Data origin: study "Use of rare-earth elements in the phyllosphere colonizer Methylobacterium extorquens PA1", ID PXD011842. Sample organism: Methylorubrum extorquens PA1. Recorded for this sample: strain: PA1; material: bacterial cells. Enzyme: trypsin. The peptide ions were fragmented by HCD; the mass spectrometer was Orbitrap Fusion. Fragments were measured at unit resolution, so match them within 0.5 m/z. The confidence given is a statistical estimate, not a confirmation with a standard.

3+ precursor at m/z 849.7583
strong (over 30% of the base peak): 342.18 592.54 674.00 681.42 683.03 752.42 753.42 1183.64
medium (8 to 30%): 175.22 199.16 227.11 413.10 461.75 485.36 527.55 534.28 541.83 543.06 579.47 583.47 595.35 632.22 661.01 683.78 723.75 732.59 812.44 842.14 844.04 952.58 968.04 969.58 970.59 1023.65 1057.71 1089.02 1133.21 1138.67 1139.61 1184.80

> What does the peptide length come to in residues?
Peptide length = 23 residues.

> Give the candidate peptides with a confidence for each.
1. RPGLSELTDLTPEDASLAFEETR 0.99

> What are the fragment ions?
y1	175.22
b9^2	485.36
y4	534.28
b10^2	541.83
b11-H2O^2	583.47
b11^2	592.54
y12-H2O^2	674.00
y5	681.42
y12^2	683.03
y6	752.42
b16^2	842.14
parent-H2O^3	844.04
y8	952.58
b9	969.58
b9 isotope	970.59
y9	1023.65
y10	1138.67
b11	1183.64
b11 isotope	1184.80